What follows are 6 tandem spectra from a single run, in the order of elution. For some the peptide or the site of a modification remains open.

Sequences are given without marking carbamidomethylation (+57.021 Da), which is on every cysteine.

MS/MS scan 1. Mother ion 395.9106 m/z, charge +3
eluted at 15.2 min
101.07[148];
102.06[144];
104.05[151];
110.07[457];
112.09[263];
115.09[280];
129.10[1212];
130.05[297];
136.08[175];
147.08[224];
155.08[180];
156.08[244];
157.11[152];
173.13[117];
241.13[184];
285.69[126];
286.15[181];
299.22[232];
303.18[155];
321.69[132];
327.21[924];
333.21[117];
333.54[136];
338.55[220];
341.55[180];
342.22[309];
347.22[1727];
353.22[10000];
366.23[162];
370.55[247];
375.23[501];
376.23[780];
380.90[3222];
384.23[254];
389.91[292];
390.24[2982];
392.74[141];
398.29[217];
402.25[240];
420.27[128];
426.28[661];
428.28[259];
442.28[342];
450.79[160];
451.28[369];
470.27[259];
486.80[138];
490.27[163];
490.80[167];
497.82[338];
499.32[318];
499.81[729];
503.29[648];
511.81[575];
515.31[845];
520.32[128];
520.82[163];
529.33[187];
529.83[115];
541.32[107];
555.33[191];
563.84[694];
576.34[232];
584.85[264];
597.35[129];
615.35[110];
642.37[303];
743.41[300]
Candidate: RGLVTRTVRQ
Confidence: 99%
Precursor mass error: -0.2 ppm
Bond coverage: 8 of 9
Protein match: Phosphatidylserine lipase ABHD16A (ABHD16A, O95870)
Fragment matches: imm(Q) (101.07) | imm(R-NH3) (112.09) | y1-NH3 (130.05) | y1 (147.08) | y2-NH3 (286.15) | a3 (299.22) | y2 (303.18) | y5-NH3^2+ (321.69) | b3 (327.21) | b6-H2O^2+ (333.21) | b6^2+ (342.22) | b7-NH3^2+ (384.23) | prec-H2O^3+ (389.91) | prec-NH3^3+ (390.24) | b7^2+ (392.74) | y3 (402.25) | b4 (426.28) | b8^2+ (442.28) | y8^2+ (486.80) | y4 (503.29) | b9-NH3^2+ (511.81) | y9^2+ (515.31) | b9^2+ (520.32) | b9^2+ iso1 (520.82) | y5-NH3 (642.37) | y6-NH3 (743.41)

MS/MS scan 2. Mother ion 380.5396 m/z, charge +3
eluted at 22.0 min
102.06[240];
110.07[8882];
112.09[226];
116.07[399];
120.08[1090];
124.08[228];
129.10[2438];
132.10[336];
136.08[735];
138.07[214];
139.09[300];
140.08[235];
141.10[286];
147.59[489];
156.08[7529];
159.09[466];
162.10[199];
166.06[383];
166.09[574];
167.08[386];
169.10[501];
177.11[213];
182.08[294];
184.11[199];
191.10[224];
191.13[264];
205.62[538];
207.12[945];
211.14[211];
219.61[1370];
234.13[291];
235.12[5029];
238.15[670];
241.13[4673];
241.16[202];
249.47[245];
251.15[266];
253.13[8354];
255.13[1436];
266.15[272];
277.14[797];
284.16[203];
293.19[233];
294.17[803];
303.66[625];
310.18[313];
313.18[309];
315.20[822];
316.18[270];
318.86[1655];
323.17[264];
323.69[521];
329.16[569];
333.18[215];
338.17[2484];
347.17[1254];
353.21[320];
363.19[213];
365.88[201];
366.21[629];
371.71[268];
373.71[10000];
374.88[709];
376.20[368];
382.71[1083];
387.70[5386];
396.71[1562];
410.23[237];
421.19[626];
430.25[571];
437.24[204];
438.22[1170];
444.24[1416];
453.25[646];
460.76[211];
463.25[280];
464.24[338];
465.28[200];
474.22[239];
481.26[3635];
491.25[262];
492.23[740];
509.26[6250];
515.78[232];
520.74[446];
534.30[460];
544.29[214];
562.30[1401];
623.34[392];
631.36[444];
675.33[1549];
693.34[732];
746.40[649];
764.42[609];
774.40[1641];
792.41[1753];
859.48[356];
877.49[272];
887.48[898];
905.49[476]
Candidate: none found

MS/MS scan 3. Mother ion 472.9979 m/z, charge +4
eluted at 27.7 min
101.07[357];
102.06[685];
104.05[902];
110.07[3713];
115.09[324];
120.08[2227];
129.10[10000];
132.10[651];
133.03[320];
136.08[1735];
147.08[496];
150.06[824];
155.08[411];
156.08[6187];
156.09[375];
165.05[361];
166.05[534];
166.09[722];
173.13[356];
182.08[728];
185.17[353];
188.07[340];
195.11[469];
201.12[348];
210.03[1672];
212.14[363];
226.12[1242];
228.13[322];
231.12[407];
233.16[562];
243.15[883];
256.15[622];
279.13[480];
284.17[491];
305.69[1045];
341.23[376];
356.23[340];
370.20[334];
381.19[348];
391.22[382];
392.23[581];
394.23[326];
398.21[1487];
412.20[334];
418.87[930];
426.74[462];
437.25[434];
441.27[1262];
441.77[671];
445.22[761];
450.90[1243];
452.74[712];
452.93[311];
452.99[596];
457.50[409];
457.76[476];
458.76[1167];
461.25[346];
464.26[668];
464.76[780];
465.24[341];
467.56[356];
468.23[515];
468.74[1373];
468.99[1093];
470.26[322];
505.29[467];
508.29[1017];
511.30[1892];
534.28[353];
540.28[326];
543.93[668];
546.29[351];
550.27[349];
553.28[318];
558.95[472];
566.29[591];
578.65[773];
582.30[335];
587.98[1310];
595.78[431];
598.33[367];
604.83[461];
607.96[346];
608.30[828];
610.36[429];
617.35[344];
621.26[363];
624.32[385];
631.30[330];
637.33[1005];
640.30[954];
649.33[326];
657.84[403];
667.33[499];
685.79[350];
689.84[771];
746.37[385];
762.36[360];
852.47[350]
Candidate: KM[Oxidation]EESMKKAAEVLNKH
Confidence: 70%
Could also be: KMEESM[Oxidation]KKAAEVLNKH 30%
The site of the modification is ambiguous.
Protein match: Heterogeneous nuclear ribonucleoprotein M (HNRNPM, P52272)
Fragment matches (best match): imm(E) (102.06) | imm(M) (104.05) | imm(H) (110.07) | y1 (156.08) | b2-CH4SO (212.14) | y4^2+ (256.15) | y2 (284.17) | y5^2+ (305.69) | internal-LNK (356.23) | y3-NH3 (381.19) | y3 (398.21) | prec-NH3^4+ (468.74) | prec-NH3^4+ iso1 (468.99) | y9^2+ (505.29) | y4 (511.30) | y5 (610.36) | b5 (621.26) | b11-H2O^2+ (631.30) | b11^2+ (640.30) | b12^2+ (689.84) | b13^2+ (746.37)

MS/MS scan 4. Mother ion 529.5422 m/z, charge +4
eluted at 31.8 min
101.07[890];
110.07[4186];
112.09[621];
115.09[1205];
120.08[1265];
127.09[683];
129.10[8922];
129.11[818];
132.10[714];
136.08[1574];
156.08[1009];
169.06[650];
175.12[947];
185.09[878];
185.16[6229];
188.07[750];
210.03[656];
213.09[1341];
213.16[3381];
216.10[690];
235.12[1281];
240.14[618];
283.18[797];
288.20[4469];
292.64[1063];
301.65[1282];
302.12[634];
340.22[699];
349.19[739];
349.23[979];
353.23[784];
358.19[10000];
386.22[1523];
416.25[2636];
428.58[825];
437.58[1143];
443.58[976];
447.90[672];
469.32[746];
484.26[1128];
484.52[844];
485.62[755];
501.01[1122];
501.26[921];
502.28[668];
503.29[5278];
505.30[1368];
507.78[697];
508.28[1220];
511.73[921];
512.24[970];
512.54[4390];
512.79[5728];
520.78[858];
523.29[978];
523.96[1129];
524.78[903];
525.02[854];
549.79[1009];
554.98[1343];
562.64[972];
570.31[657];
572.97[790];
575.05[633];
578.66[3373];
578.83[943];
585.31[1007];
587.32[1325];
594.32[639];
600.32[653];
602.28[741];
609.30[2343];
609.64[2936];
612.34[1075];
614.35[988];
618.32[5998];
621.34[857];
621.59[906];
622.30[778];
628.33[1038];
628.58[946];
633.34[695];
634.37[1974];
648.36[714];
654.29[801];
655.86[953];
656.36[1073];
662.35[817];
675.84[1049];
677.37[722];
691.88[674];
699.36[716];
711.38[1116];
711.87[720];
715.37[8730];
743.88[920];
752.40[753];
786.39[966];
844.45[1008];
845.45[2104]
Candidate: IVKQGKINQM[Oxidation]ATAPDSQRL picked at isotope +1
Confidence: 99%
Bond coverage: 10 of 18
Protein match: Structural maintenance of chromosomes protein 3 (SMC3, Q9UQE7)
Fragment matches: imm(Q) (101.07) | imm(R-NH3) (112.09) | y1 (132.10) | a2 (185.16) | b2 (213.16) | y2 (288.20) | y6-H2O^2+ (349.19) | y6^2+ (358.19) | b10^3+ (386.22) | b12^3+ (443.58) | b4 (469.32) | y4 (503.29) | prec-H2O^4+ (524.78) | b10^2+ (578.83) | b11^2+ (614.35) | y5 (618.32) | b12-H2O^2+ (655.86) | b12-NH3^2+ (656.36) | b13-NH3^2+ (691.88) | y6 (715.37) | y14-NH3^2+ (786.39)

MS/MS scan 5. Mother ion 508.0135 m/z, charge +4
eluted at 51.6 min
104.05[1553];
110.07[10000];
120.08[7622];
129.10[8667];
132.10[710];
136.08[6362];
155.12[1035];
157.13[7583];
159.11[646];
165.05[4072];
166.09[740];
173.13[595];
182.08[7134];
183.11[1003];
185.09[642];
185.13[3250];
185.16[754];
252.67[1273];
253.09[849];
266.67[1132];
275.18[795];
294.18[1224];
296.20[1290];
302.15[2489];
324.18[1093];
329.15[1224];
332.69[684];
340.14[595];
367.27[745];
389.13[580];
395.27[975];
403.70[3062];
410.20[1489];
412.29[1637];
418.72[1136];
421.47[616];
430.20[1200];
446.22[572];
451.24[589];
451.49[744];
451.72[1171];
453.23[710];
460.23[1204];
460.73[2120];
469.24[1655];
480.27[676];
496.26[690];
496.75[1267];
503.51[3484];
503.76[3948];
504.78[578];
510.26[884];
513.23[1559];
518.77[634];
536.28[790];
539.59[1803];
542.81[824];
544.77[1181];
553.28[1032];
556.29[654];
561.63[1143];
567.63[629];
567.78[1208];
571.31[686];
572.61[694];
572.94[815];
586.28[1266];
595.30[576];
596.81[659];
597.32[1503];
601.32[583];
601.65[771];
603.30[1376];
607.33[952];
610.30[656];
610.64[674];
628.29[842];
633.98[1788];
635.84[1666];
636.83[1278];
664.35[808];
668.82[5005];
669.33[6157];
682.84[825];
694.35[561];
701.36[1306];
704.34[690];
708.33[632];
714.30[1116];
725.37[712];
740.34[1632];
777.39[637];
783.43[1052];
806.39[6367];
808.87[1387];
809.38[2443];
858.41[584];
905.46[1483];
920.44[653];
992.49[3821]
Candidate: KALVHDGDTVSVHRPSFY picked at isotope +1
Confidence: 99%
Bond coverage: 15 of 17
Protein match: Phosphatidylinositol 4-phosphate 5-kinase type-1 gamma (PIP5K1C, O60331)
Fragment matches: imm(H) (110.07) | imm(F) (120.08) | imm(Y) (136.08) | internal-AL-CO (157.13) | y1 (182.08) | b2-NH3 (183.11) | internal-PS (185.09) | internal-AL (185.13) | internal-HD (253.09) | b5-NH3^2+ (266.67) | b5^2+ (275.18) | b3-NH3 (296.20) | b6-NH3^2+ (324.18) | y2 (329.15) | b6^2+ (332.69) | internal-DGDT (389.13) | b4-NH3 (395.27) | y6^2+ (403.70) | b8-NH3^2+ (410.20) | b4 (412.29) | b8^2+ (418.72) | y7^2+ (453.23) | b9-H2O^2+ (460.23) | b9-NH3^2+ (460.73) | b9^2+ (469.24) | internal-SVHR (480.27) | y8^2+ (496.75) | prec-NH3^4+ (503.51) | prec-NH3^4+ iso1 (503.76) | b10-NH3^2+ (510.26) | y4 (513.23) | b10^2+ (518.77) | y14^3+ (539.59) | b11-H2O^2+ (553.28) | y15^3+ (572.61) | y15^3+ iso1 (572.94) | y10^2+ (596.81) | b12-NH3^2+ (603.30) | y16^3+ (610.30) | y17^3+ (633.98) | y5 (669.33) | y12^2+ (682.84) | y13^2+ (740.34) | y6 (806.39) | y14^2+ (808.87) | y14^2+ iso1 (809.38) | y15^2+ (858.41) | y7 (905.46) | b9-NH3 (920.44) | y8 (992.49)

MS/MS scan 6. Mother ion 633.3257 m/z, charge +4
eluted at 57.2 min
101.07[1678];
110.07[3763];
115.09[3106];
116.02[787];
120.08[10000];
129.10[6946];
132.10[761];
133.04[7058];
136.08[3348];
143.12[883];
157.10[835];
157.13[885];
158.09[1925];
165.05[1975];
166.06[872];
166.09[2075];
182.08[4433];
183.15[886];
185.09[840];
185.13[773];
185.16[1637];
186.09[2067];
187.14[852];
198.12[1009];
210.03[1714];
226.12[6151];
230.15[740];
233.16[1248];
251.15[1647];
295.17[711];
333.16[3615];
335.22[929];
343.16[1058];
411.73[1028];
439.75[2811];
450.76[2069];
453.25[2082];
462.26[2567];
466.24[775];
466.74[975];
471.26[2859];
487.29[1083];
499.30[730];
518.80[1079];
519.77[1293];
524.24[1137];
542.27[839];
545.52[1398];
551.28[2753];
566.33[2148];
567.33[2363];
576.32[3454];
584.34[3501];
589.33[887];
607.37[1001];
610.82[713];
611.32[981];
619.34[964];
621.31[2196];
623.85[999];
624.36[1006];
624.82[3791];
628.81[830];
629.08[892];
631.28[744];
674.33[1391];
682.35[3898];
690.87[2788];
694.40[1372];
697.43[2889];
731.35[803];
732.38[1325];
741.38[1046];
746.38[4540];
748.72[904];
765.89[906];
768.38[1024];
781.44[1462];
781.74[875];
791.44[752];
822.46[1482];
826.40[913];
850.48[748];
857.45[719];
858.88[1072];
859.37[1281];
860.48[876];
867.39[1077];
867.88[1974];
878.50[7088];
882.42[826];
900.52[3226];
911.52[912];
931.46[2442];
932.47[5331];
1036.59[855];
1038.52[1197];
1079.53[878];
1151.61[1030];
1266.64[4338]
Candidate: LVTRHSQTIDDPQCPSGTKILY picked at isotope +1
Confidence: 99%
Bond coverage: 13 of 21
Protein match: Collagen alpha-1(IV) chain (COL4A1, P02462)
Fragment matches: imm(Q) (101.07) | imm(H) (110.07) | imm(C(cam)) (133.04) | imm(Y) (136.08) | y1 (182.08) | a2 (185.16) | y2 (295.17) | internal-PSGT (343.16) | b7^2+ (411.73) | y8^2+ (439.75) | b8-H2O^2+ (453.25) | b8^2+ (462.26) | internal-PSGTK (471.26) | b9^2+ (518.80) | y9^2+ (519.77) | b10^2+ (576.32) | internal-PSGTKI (584.34) | b5 (607.37) | b11-H2O^2+ (624.82) | b12^2+ (682.35) | b6 (694.40) | b13^2+ (746.38) | y7 (781.44) | b7 (822.46) | b14^2+ (826.40) | y8-H2O (860.48) | y8 (878.50) | b9 (1036.59) | y9 (1038.52) | b10 (1151.61) | b11 (1266.64)

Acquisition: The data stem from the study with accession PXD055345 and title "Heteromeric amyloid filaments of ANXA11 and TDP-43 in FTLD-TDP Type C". Sample organism: Homo sapiens. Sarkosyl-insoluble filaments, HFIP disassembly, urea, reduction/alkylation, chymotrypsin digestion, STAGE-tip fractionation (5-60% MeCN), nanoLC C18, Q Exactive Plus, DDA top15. The proteins underwent chymotrypsin digestion. MS/MS on Q Exactive Plus, fragmentation by HCD.